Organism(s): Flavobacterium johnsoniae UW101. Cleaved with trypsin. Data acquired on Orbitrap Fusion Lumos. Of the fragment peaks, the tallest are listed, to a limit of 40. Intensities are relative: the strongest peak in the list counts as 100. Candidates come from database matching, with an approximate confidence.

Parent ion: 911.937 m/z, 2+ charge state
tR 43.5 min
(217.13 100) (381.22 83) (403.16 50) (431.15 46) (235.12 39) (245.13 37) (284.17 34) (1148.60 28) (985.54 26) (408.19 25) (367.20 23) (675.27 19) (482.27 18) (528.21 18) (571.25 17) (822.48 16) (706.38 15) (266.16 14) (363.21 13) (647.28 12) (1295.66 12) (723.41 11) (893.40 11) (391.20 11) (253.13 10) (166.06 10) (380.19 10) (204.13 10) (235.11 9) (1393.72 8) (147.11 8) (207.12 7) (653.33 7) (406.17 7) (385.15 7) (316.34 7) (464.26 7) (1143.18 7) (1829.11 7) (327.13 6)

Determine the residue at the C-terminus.
K (lysine).

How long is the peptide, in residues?
Peptide length = 15 residues.

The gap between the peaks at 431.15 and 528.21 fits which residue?
The distance between the peaks is 97.06, which fits the residue mass of proline (P), 97.05.

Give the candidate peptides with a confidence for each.
[Gln->pyro-Glu]-QGDFPFYYVQITPHK (prob. 0.99)

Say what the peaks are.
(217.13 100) [FP-CO internal] (381.22 83) [y3] (403.16 50) [a4] (431.15 46) [b4] (235.12 39) [PH internal] (245.13 37) [FP internal] (284.17 34) [y2] (1148.60 28) [y9] (985.54 26) [y8] (408.19 25) [PFY internal] (367.20 23) [?] (675.27 19) [b6] (482.27 18) [y4] (528.21 18) [b5] (571.25 17) [PFYY internal] (822.48 16) [y7] (706.38 15) [y6-NH3] (266.16 14) [y2-H2O] (363.21 13) [y3-H2O] (647.28 12) [a6] (1295.66 12) [?] (723.41 11) [y6] (893.40 11) [?] (391.20 11) [YVQ internal] (253.13 10) [?] (166.06 10) [?] (380.19 10) [?] (204.13 10) [?] (235.11 9) [?] (1393.72 8) [?] (147.11 8) [y1] (207.12 7) [PH-CO internal] (653.33 7) [?] (406.17 7) [?] (385.15 7) [?] (316.34 7) [?] (464.26 7) [y4-H2O] (1143.18 7) [?] (1829.11 7) [?] (327.13 6) [YY internal]

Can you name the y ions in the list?
y1, y2, y3, y4, y6, y7, y8 and y9.